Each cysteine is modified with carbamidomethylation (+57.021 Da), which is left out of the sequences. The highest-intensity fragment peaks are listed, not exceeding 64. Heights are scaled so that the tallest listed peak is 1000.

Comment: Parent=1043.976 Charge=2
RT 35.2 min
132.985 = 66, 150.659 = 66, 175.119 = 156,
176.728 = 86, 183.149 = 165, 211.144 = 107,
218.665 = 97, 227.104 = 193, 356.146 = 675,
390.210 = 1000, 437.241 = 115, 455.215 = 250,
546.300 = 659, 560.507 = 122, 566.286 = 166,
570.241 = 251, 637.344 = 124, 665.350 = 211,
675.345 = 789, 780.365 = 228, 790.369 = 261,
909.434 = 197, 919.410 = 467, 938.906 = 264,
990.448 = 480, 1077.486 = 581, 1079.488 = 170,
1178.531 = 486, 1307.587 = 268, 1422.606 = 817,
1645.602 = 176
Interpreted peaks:
175.119  y1 +R
390.210  y3 +SQ
546.300  y5 +GV
675.345  y6 +E
790.369  y7 +D
919.410  y8 +E
990.448  y9 +A
1077.486  y10 +S
1178.531  y11 +T
1307.587  y12 +E
1422.606  y13 +D
938.906  y17^2
211.144  b2 +PL
437.241  b4 +PE
566.286  b5 +E
665.350  b6 +V
780.365  b7 +D
909.434  b8 +E
1079.488  b10-H2O
183.149  a2
227.104  int. PE
356.146  int. PEE
455.215  int. PEEV
570.241  int. PEEVD
Matches:
1. PLPEEVDETSAEDEGVSQR: 99%
Modifications: none; Chemical formula: C85H135N23O38; Cleavages seen: 14 of 18; Protein: Chloride intracellular channel protein 1 (CLIC1, O00299); Order not fixed by the main ion series: P1-L2, P3-E4, G15-V16, S17-Q18

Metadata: The sample originates from Homo sapiens. Fragmentation was done with HCD.